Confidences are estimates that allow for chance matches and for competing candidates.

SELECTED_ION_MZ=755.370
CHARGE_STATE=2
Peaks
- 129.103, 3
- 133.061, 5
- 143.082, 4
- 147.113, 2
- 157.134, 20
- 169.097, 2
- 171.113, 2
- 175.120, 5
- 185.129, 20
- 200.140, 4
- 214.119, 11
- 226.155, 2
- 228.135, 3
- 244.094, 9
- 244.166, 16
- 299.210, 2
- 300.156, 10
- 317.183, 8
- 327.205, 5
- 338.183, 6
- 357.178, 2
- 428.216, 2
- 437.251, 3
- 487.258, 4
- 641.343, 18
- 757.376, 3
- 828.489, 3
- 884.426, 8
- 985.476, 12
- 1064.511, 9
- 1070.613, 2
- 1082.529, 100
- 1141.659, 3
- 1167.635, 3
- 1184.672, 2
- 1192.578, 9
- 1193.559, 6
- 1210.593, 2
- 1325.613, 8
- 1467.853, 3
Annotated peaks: 1082.529: y9 | 157.134: a2 | 185.129: b2 | 641.343: y5 | 985.476: y8 | 300.156: b3 | 1192.578: y10-H2O | 1064.511: y9-H2O | 244.094: int DQ | 1325.613: y11 | 884.426: y7 | 338.183: y2 | 1193.559: y10-NH3 | 175.120: y1 | 437.251: y3 | 428.216: b4 | 357.178: int LDQ | 1210.593: y10
Candidate sequences:
1) ALDQPTQDGFVYR - 99%
Molecular formula: C67H100N18O22; Cleavages seen: 9 of 12; Protein: Bifunctional glutamine synthetase adenylyltransferase/adenylyl-removing enzyme (glnE, A0AAW6NRN0)

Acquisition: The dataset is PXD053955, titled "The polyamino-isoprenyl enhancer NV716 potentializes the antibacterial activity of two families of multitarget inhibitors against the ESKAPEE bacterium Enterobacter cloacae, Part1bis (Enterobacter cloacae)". Biological source: Enterobacter cloacae. Sample details: strain: ATCC 23355; material: cell lysate; extract: streptavidin enrichment of click-labelled proteins. The protein sample was treated with trypsin for digestion. Measurements were performed with Q Exactive Plus as the instrument. Processing: isotope clusters collapsed and converted to charge 1; other peaks left as measured.